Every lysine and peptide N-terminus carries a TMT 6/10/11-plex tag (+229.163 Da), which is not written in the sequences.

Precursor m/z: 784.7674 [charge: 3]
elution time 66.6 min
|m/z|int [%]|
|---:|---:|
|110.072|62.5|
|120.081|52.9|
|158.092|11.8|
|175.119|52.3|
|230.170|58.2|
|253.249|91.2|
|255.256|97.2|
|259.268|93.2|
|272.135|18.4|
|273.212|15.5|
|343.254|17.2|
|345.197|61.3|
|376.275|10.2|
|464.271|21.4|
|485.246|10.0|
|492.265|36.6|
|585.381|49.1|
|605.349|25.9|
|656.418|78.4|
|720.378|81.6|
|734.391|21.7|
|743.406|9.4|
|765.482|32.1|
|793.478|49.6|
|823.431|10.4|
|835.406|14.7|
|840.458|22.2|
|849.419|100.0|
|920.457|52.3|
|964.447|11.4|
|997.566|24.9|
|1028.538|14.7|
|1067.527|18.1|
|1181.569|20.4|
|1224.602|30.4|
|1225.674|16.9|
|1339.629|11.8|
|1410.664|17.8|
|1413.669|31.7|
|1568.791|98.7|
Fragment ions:
y1 +R	175.119
y6	743.406
y7 +P	840.458
y9 +ST	1028.538
b1 +L	343.254
b3 +IE	585.381
b4 +A	656.418
b5 +H	793.478
b7 +FG	997.566
b9 +ID	1225.674
y1-NH3	158.092
y7-NH3	823.431
a5	765.482
imm H	110.072
imm F	120.081
tag ion	230.170
Putative peptide: LIEAHFGIDVSTPPEQLTR
How sure: 99%
Modifications: only the fixed ones; Elemental formula: C103[13C]4H171N26[15N]O32; Calculated mass: 2351.2688 Da; Intensity explained: 36%; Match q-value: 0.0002; Organism: Pisum sativum
Likely interfering peptide: DFLEDAFNVNR, charge 2, m/z 784.90; its peaks: b2 492.265, b3 605.349, y6 720.378, b4 734.391, y7 835.406, b5 849.419, b6 920.457, y8 964.447, b7 1067.527, b8 1181.569, y10 1224.602

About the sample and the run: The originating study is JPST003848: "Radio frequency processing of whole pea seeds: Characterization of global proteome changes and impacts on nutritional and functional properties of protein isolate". Taxonomy: Lathyrus oleraceus subsp. oleraceus. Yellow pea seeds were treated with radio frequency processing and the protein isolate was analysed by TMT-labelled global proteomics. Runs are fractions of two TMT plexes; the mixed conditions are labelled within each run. Recorded for this sample: material: seed protein isolate. The peptides result from digestion with trypsin. Instrument = Q Exactive.